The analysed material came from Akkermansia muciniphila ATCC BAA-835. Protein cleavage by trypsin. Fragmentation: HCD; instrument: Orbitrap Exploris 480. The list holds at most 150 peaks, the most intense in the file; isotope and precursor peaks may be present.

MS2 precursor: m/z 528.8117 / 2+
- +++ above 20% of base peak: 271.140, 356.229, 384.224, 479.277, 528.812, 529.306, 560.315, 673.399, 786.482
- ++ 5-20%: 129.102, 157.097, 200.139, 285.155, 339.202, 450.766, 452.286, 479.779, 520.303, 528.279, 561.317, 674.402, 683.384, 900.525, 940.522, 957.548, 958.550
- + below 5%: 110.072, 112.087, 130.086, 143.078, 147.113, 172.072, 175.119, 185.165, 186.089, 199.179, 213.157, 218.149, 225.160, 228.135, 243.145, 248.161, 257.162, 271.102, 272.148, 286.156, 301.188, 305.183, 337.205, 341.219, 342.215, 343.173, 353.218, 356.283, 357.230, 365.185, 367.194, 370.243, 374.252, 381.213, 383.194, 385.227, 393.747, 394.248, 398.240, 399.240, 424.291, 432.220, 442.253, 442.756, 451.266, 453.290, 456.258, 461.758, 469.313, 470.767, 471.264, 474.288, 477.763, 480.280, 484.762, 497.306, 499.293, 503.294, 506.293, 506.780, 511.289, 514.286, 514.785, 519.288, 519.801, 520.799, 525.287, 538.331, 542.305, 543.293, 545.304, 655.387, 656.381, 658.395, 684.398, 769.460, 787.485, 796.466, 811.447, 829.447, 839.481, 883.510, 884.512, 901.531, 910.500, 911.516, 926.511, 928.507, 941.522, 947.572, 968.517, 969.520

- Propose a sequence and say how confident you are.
  VGNLIGERAK
Assignment confidence: 99%
Lower-ranked matches: -

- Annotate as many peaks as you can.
  560.315 is y5; 673.399 is y6; 528.812 is prec++; 271.140 is b3; 356.229 is a4; 479.277 is y9++; 384.224 is b4; 786.482 is y7; 674.402 is y6 iso1; 957.548 is y9; 561.317 is y5 iso1; 450.766 is y8++; 285.155 is int. GNL; 900.525 is y8; 479.779 is y9++ iso1; 129.102 is a2; 520.303 is prec-NH3++; 200.139 is y2-H2O; 157.097 is b2; 958.550 is y9 iso1; 940.522 is y9-NH3; 374.252 is y3; 503.294 is y4; 147.113 is y1; 787.485 is y7 iso1; 228.135 is int. NL; 469.313 is a5; 393.747 is y7++; 172.072 is int. GN; 543.293 is y5-NH3; 451.266 is y8++ iso1; 398.240 is int. GNLI; 542.305 is y5-H2O; 343.173 is int. GER; 442.253 is y8-NH3++; 480.280 is y9++ iso2; 385.227 is b4 iso1; 497.306 is b5; 519.801 is prec-H2O++; 655.387 is y6-H2O; 901.531 is y8 iso1; 357.230 is a4 iso1; 367.194 is b4-NH3; 941.522 is y9-NH3 iso1; 130.086 is y1-NH3; 341.219 is int. NLI; 839.481 is b8; 394.248 is y7++ iso1; 337.205 is y6++; 272.148 is y5-NH3++; 456.258 is int. IGER; 470.767 is y9-NH3++; 243.145 is a3; 910.500 is b9; 218.149 is y2; 769.460 is y7-NH3; 399.240 is int. GNLI iso1; 442.756 is y8-NH3++ iso1; 286.156 is int. GNL iso1; 112.087 is Imm-R-NH3

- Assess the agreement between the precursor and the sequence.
  The error is +0.1 ppm, given a calculated m/z of 528.8116.

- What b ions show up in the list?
  b2, b3, b4, b5, b8 and b9.

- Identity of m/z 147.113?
  That peak, m/z 147.113, is y1: the last residue (K), charge 1+.